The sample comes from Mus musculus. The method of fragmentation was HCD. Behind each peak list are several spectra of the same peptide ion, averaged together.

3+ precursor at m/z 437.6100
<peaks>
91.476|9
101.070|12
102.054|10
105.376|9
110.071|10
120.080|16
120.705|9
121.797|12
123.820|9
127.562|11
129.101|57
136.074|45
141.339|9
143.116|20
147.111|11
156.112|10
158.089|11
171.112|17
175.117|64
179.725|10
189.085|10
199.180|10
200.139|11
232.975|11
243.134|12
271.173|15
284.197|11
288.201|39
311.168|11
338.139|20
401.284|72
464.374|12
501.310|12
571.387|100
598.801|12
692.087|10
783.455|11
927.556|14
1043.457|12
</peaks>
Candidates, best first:
1. KQQLIELGLLR	90%
2. AKELLGQGLLLR	10%
Elemental formula: C59H107N17O16 | Monoisotopic mass: 1309.8082 Da | Intensity explained: 52% | Backbone bonds with an ion: 4 of 10 | Protein: Centrosomal protein of 112 kDa (Cep112, Q5PR68) | Residues the ladder does not order: K1-E6, L7-G8
Identified fragments, taking the likeliest candidate: 101.070 -> Q immonium; 102.054 -> E immonium; 120.080 -> b2-H2O++; 143.116 -> internal LG-CO; 158.089 -> y1-NH3+; 171.112 -> internal LG; 175.117 -> y1+; 243.134 -> internal IE; 271.173 -> y2-NH3+; 284.197 -> internal LGL; 288.201 -> y2+; 401.284 -> y3+; 571.387 -> y5+